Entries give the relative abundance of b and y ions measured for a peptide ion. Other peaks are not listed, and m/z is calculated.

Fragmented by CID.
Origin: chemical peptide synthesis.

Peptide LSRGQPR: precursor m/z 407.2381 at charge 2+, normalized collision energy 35
175.119   0.308 [y1]; 201.123   0.266 [b2]; 229.130   0.031 [y4++]; 271.656   0.027 [b5++]
272.172   0.430 [y2]; 307.180   0.244 [y5++]; 320.182   0.089 [b6++]; 350.696   0.313 [y6++]
357.224   0.314 [b3]; 414.246   0.081 [b4]; 457.252   0.975 [y4]; 542.305   1.000 [b5]
613.353   0.035 [y5]; 639.357   0.328 [b6]; 700.385   0.016 [y6]

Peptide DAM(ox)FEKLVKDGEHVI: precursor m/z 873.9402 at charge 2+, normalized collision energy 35
334.107   0.022 [b3]; 368.229   0.027 [y3]; 399.211   0.005 [y7++]; 426.202   0.003 [b7++]
448.745   0.007 [y8++]; 481.175   0.017 [b4]; 497.272   0.006 [y4]; 505.287   0.011 [y9++]
554.293   0.095 [y5]; 569.335   0.063 [y10++]; 597.297   0.010 [b10++]; 610.218   0.054 [b5]
669.320   0.079 [y6]; 690.329   0.106 [b12++]; 707.390   0.031 [y12++]; 738.313   0.016 [b6]
758.859   0.225 [b13++]; 780.908   0.052 [y13++]; 797.415   0.208 [y7]; 808.393   1.000 [b14++]
816.427   0.389 [y14++]; 851.397   0.211 [b7]; 896.484   0.070 [y8]; 950.465   0.153 [b8]
1009.568   0.091 [y9]; 1078.560   0.053 [b9]; 1137.663   0.114 [y10]; 1193.587   0.121 [b10]
1250.609   0.010 [b11]; 1266.705   0.031 [y11]; 1379.651   0.047 [b12]; 1413.774   0.019 [y12]
1516.710   0.006 [b13]; 1560.809   0.001 [y13]; 1615.778   0.001 [b14]; 1631.846   0.001 [y14]

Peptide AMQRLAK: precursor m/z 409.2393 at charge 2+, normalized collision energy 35
147.113   0.105 [y1]; 203.085   0.045 [b2]; 218.150   0.031 [y2]; 244.126   0.018 [b4++]
244.171   0.018 [y4++]; 300.668   0.027 [b5++]; 308.200   0.045 [y5++]; 331.143   1.000 [b3]
373.721   0.175 [y6++]; 487.245   0.083 [b4]; 487.335   0.083 [y4]; 600.329   0.086 [b5]
615.394   0.136 [y5]; 671.366   0.345 [b6]; 746.434   0.013 [y6]

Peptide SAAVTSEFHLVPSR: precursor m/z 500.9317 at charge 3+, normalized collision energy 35
159.076   0.078 [b2]; 175.119   0.002 [y1]; 180.106   0.001 [y3++]; 230.114   0.146 [b3]
262.151   0.002 [y2]; 286.182   0.002 [y5++]; 329.182   0.137 [b4]; 354.711   0.014 [y6++]
359.204   0.063 [y3]; 430.230   0.040 [b5]; 458.272   0.013 [y4]; 465.719   0.009 [b9++]
492.767   0.013 [y8++]; 517.262   0.006 [b6]; 522.261   0.007 [b10++]; 536.283   0.133 [y9++]
571.796   0.029 [b11++]; 620.322   0.004 [b12++]; 636.341   0.342 [y11++]; 646.304   0.009 [b7]
663.838   0.027 [b13++]; 671.859   1.000 [y12++]; 707.378   0.019 [y13++]; 708.415   0.005 [y6]
793.373   0.001 [b8]; 855.484   0.002 [y7]; 930.432   0.001 [b9]; 984.526   0.009 [y8]
1043.516   0.003 [b10]; 1071.558   0.001 [y9]; 1142.584   0.001 [b11]

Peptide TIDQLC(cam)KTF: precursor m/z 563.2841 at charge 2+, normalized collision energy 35
166.086   0.092 [y1]; 215.139   0.202 [b2]; 267.134   0.223 [y2]; 278.133   0.007 [y4++]
330.166   0.091 [b3]; 334.675   0.011 [y5++]; 395.229   0.182 [y3]; 456.218   0.057 [y7++]
458.225   0.198 [b4]; 480.745   1.000 [b8++]; 555.260   0.841 [y4]; 571.309   0.075 [b5]
668.344   0.117 [y5]; 731.339   0.134 [b6]; 796.402   0.115 [y6]; 859.434   0.295 [b7]
911.429   0.850 [y7]; 960.482   0.588 [b8]

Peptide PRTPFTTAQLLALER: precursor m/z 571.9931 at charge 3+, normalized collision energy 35
175.119   0.040 [y1]; 244.645   0.006 [y4++]; 254.161   0.021 [b2]; 300.169   0.008 [b5++]
301.187   0.033 [y5++]; 304.162   0.224 [y2]; 350.692   0.041 [b6++]; 355.209   0.028 [b3]
357.729   0.054 [y6++]; 401.216   0.054 [b7++]; 417.246   0.462 [y3]; 421.758   0.080 [y7++]
436.735   0.134 [b8++]; 457.277   0.051 [y8++]; 488.283   0.937 [y4]; 500.764   0.424 [b9++]
507.801   0.032 [y9++]; 557.306   1.000 [b10++]; 558.325   0.648 [y10++]; 601.367   0.937 [y5]
613.848   0.495 [b11++]; 631.859   0.044 [y11++]; 680.385   0.012 [y12++]; 700.378   0.087 [b6]
705.909   0.392 [b13++]; 714.451   0.348 [y6]; 730.909   0.016 [y13++]; 770.430   0.255 [b14++]
801.425   0.059 [b7]; 808.960   0.005 [y14++]; 842.509   0.284 [y7]; 872.462   0.097 [b8]
913.547   0.029 [y8]; 1000.521   0.057 [b9]; 1014.594   0.014 [y9]; 1113.605   0.015 [b10]
1115.642   0.003 [y10]; 1226.689   0.002 [b11]; 1262.710   0.001 [y11]; 1297.726   0.001 [b12]

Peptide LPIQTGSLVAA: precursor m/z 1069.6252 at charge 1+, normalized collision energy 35
324.228   0.003 [b3]; 452.287   0.114 [b4]; 460.277   0.010 [y5]; 553.334   0.148 [b5]
610.356   0.080 [b6]; 618.346   0.062 [y7]; 697.388   0.166 [b7]; 746.404   0.086 [y8]
810.472   0.200 [b8]; 859.488   0.016 [y9]; 909.540   1.000 [b9]; 956.541   0.037 [y10]
980.578   0.879 [b10]

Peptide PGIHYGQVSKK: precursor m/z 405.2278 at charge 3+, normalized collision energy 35
138.108   0.010 [y2++]; 147.113   0.235 [y1]; 155.081   0.085 [b2]; 203.116   0.109 [b4++]
231.158   0.048 [y4++]; 268.166   0.064 [b3]; 275.208   0.050 [y2]; 284.648   0.144 [b5++]
313.158   0.245 [b6++]; 323.698   0.060 [y6++]; 362.240   0.313 [y3]; 377.188   0.968 [b7++]
405.224   0.012 [b4]; 405.229   0.012 [y7++]; 426.722   0.200 [b8++]; 461.308   0.390 [y4]
470.238   0.092 [b9++]; 473.759   0.185 [y8++]; 530.301   0.157 [y9++]; 534.285   0.606 [b10++]
558.812   1.000 [y10++]; 568.288   0.096 [b5]; 589.367   0.146 [y5]; 625.309   0.083 [b6]
646.388   0.287 [y6]; 753.368   0.137 [b7]; 809.452   0.063 [y7]; 852.436   0.212 [b8]
939.468   0.115 [b9]

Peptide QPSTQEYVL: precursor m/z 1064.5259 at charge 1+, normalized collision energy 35
313.151   0.004 [b3]; 394.234   0.010 [y3]; 414.198   0.063 [b4]; 523.276   0.018 [y4]
542.257   0.061 [b5]; 651.335   0.019 [y5]; 671.299   0.097 [b6]; 752.383   0.039 [y6]
834.363   0.308 [b7]; 839.415   0.011 [y7]; 933.431   1.000 [b8]; 936.467   0.059 [y8]

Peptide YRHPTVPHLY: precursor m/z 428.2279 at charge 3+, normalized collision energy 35
182.081   0.123 [y1]; 229.119   0.034 [b3++]; 265.142   0.006 [y4++]; 295.165   0.274 [y2]
314.676   0.009 [y5++]; 320.172   0.057 [b2]; 328.169   0.070 [b5++]; 365.200   0.004 [y6++]
377.703   0.047 [b6++]; 413.727   0.930 [y7++]; 432.224   0.011 [y3]; 457.231   0.396 [b3]
482.256   0.006 [y8++]; 494.759   1.000 [b8++]; 529.277   0.115 [y4]; 551.301   0.117 [b9++]
554.283   0.003 [b4]; 560.307   0.068 [y9++]; 628.345   0.057 [y5]; 655.331   0.009 [b5]
729.393   0.028 [y6]; 754.399   0.087 [b6]; 826.446   0.012 [y7]; 851.452   0.003 [b7]
988.511   0.001 [b8]

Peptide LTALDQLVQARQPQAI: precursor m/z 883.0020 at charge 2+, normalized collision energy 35
286.176   0.005 [b3]; 331.198   0.010 [y3]; 399.260   0.015 [b4]; 428.250   0.395 [y4]
456.257   0.009 [y8++]; 514.287   0.038 [b5]; 556.309   0.125 [y5]; 562.333   0.003 [y10++]
605.351   0.012 [b11++]; 626.362   0.019 [y11++]; 642.346   0.052 [b6]; 669.380   0.051 [b12++]
683.875   0.007 [y12++]; 712.410   0.723 [y6]; 717.907   0.029 [b13++]; 740.418   0.016 [y13++]
755.430   0.112 [b7]; 775.936   0.040 [y14++]; 781.936   0.377 [b14++]; 783.447   0.535 [y7]
817.455   0.606 [b15++]; 826.460   0.046 [y15++]; 854.498   0.235 [b8]; 911.506   0.623 [y8]
982.557   0.176 [b9]; 1010.574   0.320 [y9]; 1053.594   0.314 [b10]; 1123.658   0.135 [y10]
1209.695   0.512 [b11]; 1251.717   0.079 [y11]; 1337.754   1.000 [b12]; 1366.744   0.065 [y12]
1434.806   0.005 [b13]; 1479.828   0.006 [y13]; 1550.865   0.001 [y14]; 1562.865   0.001 [b14]
1651.913   0.001 [y15]

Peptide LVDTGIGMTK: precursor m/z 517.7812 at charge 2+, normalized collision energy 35
147.113   0.002 [y1]; 213.160   0.232 [b2]; 248.160   0.022 [y2]; 275.157   0.002 [y5++]
303.668   0.001 [y6++]; 328.187   0.069 [b3]; 354.191   0.002 [y7++]; 379.201   0.020 [y3]
429.234   0.057 [b4]; 436.222   0.098 [y4]; 461.239   0.023 [y9++]; 486.256   0.065 [b5]
549.307   0.049 [y5]; 599.340   0.058 [b6]; 606.328   0.099 [y6]; 656.361   0.016 [b7]
707.376   0.089 [y7]; 787.402   0.025 [b8]; 822.403   1.000 [y8]; 888.450   0.019 [b9]
921.471   0.029 [y9]

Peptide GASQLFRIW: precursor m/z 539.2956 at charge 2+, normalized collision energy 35
205.097   0.423 [y1]; 216.098   0.060 [b3]; 311.179   0.008 [y4++]; 318.181   0.347 [y2]
344.156   0.044 [b4]; 380.709   0.039 [b7++]; 431.750   0.050 [y6++]; 437.251   0.122 [b8++]
457.241   0.358 [b5]; 474.282   0.376 [y3]; 475.266   0.401 [y7++]; 510.785   0.016 [y8++]
604.309   0.166 [b6]; 621.351   0.772 [y4]; 734.435   0.264 [y5]; 760.410   0.483 [b7]
862.493   0.025 [y6]; 873.494   1.000 [b8]; 949.525   0.016 [y7]